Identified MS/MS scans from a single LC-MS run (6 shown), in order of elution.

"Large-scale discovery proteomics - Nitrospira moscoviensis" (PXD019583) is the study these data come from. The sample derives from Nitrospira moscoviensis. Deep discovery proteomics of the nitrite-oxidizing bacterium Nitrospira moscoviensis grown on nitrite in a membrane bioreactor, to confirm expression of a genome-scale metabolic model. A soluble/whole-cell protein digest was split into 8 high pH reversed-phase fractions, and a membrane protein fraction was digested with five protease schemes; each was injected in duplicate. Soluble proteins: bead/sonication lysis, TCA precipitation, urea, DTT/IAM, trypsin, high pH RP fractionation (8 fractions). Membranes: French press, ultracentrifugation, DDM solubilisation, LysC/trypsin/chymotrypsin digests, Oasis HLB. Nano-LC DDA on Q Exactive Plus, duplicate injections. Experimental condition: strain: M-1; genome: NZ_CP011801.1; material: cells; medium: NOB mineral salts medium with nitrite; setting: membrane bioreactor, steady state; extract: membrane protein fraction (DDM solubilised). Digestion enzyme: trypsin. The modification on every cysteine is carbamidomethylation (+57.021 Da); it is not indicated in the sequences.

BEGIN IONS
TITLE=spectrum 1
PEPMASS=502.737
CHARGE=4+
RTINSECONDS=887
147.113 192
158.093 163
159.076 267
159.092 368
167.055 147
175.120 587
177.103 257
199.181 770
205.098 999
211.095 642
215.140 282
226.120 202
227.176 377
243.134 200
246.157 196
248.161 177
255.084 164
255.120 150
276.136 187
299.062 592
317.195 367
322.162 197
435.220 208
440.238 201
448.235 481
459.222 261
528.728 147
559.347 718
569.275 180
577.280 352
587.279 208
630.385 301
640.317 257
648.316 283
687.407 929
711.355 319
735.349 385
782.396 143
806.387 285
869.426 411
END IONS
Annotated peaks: 175.120: y1 | 246.157: y2 | 317.195: y3 | 448.235: y4 | 577.280: y5 | 648.316: y6 | 735.349: y7 | 806.387: y8 | 322.162: b2 | 459.222: b3 | 587.279: b4 | 158.093: y1-17 | 569.275: b4-18 | 528.728: b8-18^2+ | 159.092: imm. W
Proposed peptide: [Formyl]-HRHQWDADKASAEMAAR
Match probability: 85%
Order taken from the database: H1-R2, W5-K9

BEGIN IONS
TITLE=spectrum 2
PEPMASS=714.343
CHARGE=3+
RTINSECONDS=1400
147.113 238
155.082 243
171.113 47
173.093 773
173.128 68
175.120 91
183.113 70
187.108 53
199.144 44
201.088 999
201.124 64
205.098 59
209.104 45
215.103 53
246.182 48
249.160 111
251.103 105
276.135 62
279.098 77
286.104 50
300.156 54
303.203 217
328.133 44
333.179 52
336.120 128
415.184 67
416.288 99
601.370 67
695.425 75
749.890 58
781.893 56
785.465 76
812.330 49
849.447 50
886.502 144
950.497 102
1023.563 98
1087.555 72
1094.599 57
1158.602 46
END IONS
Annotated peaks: 147.113: y1 | 246.182: y2 | 303.203: y3 | 416.288: y4 | 601.370: y6 | 849.447: y8 | 950.497: y9 | 1087.555: y10 | 1158.602: y11 | 781.893: y15^2+ | 201.088: b2 | 300.156: b3 | 415.184: b4 | 886.502: y9-64 | 1023.563: y10-64 | 1094.599: y11-64 | 749.890: y15-64^2+ | 173.093: a2 | 171.113: IG internal | 187.108: VD-28 internal | 205.098: GF internal | 209.104: AH internal | 215.103: VD internal | 251.103: DY-28 internal | 276.135: GFA internal | 279.098: DY internal | 336.120: DYG internal
Proposed peptide: AEVDYGFAEAHTTM[Oxidation]GQIGVK isolated at M+1
Match probability: 99%
Order taken from the database: A1-E2, G6-E9, T13-M14, G15-Q16

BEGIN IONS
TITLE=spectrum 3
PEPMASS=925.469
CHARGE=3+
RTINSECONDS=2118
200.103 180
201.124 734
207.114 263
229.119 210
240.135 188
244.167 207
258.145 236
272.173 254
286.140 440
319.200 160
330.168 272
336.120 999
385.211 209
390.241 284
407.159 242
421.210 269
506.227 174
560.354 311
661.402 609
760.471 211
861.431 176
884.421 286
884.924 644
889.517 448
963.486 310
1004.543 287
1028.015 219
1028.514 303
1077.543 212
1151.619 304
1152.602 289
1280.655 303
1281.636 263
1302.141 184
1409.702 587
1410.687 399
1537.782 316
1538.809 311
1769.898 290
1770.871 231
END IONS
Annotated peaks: 390.241: y3 | 560.354: y5 | 661.402: y6 | 760.471: y7 | 889.517: y8 | 1004.543: y9 | 1151.619: y10 | 1280.655: y11 | 1409.702: y12 | 1537.782: y13 | 1769.898: y15 | 963.486: y17^2+ | 1028.015: y18^2+ | 1077.543: y19^2+ | 506.227: b5 | 884.924: b16^2+ | 272.173: y5-17^2+ | 201.124: VT internal | 229.119: DI internal | 240.135: KE-18 internal | 258.145: KE internal | 286.140: GDI internal | 330.168: EVT internal | 336.120: YGD internal | 385.211: GDIV internal | 407.159: AYGD internal | 1028.514: y18^2+ isotope
Proposed peptide: VAYGDIVEGVTMKEEFDEVTGLSRK isolated at M+2
Match probability: 99%
Order taken from the database: V1-D5, G9-V10, T11-M12, G21-L22, S23-K25

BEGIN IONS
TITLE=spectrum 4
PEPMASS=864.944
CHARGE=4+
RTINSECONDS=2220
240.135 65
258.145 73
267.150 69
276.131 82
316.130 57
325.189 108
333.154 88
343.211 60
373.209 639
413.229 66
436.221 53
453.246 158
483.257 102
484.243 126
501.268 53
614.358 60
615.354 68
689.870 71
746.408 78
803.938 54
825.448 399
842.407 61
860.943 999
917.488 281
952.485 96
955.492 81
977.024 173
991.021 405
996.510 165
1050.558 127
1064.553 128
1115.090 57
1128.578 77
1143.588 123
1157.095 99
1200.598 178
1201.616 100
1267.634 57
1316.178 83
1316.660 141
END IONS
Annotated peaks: 373.209: y3 | 501.268: y4 | 614.358: y5 | 825.448: y7 | 413.229: y7^2+ | 996.510: y9 | 1143.588: y10 | 1200.598: y11 | 689.870: b13^2+ | 746.408: b14^2+ | 860.943: b16^2+ | 917.488: b17^2+ | 991.021: b18^2+ | 1064.553: b19^2+ | 1128.578: b20^2+ | 1157.095: b21^2+ | 1316.178: b24^2+ | 258.145: y2-18 | 483.257: y4-18 | 484.243: y4-17 | 1316.660: y23-18^2+ | 325.189: PNL internal | 333.154: FQG internal | 453.246: PNLQ internal
Proposed peptide: LRASYGTGFRAPTLNDLFFQGFGNPNLQPEK isolated at M+1
Match probability: 90%
Order taken from the database: L1-T13, N15-D16, G23-N24, P25-N26, P29-K31

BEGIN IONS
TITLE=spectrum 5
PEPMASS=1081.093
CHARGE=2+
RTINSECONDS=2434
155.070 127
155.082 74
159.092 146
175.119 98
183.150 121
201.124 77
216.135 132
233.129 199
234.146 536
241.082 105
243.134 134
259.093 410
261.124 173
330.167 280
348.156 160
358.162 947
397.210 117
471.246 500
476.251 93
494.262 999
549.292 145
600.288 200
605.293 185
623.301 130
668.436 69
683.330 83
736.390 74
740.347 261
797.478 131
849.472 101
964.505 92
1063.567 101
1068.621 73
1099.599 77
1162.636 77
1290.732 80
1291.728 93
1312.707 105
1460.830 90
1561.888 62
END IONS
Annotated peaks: 234.146: y2 | 397.210: y3 | 494.262: y4 | 623.301: y5 | 736.390: y6 | 849.472: y7 | 964.505: y8 | 1063.567: y9 | 1162.636: y10 | 1290.732: y11 | 1460.830: y13 | 1561.888: y14 | 259.093: b2 | 358.162: b3 | 471.246: b4 | 600.288: b5 | 1312.707: b12 | 216.135: y2-18 | 476.251: y4-18 | 605.293: y5-18 | 241.082: b2-18 | 683.330: b6-18 | 740.347: b7-18 | 330.167: a3 | 233.129: PY-28 internal | 243.134: LE internal | 261.124: PY internal | 348.156: PYS internal | 1291.728: y11 isotope
Proposed peptide: [Formyl]-TEVLETGIKVVDLLEPYSK
Match probability: 90%
Order taken from the database: T1-E2, G7-I8, S18-K19

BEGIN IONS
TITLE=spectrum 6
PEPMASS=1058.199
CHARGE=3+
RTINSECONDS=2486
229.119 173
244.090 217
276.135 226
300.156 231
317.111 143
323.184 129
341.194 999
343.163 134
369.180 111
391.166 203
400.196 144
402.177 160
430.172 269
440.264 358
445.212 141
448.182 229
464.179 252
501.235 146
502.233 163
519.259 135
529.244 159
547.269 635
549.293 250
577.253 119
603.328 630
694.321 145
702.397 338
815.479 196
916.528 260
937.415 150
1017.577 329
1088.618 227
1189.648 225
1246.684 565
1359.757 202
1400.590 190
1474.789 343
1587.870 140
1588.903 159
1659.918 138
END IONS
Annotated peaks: 341.194: y3 | 440.264: y4 | 603.328: y5 | 702.397: y6 | 815.479: y7 | 916.528: y8 | 1017.577: y9 | 1088.618: y10 | 1189.648: y11 | 1246.684: y12 | 1359.757: y13 | 1474.789: y14 | 1587.870: y15 | 276.135: b3 | 448.182: b5 | 694.321: b7 | 937.415: b9 | 1400.590: b13 | 323.184: y3-18 | 430.172: b5-18 | 529.244: b6-18 | 229.119: DL internal | 300.156: DLA internal | 317.111: SND internal | 343.163: NDL internal | 400.196: YVH internal | 464.179: FSND internal
Proposed peptide: GFAGDVFGWFSNDLAIDLGTATTLVYVHGK isolated at M+1
Match probability: 90%
Other possibilities: GFAGDVFGWFSN[Deamidated]DLAIDLGTATTLVYVHGK [10%]
The extra dalton could be deamidation or an isotope peak.
Order taken from the database: G1-A3, G4-D5, V6-F7, G8-W9, F10-D13, L14-A15, H28-K30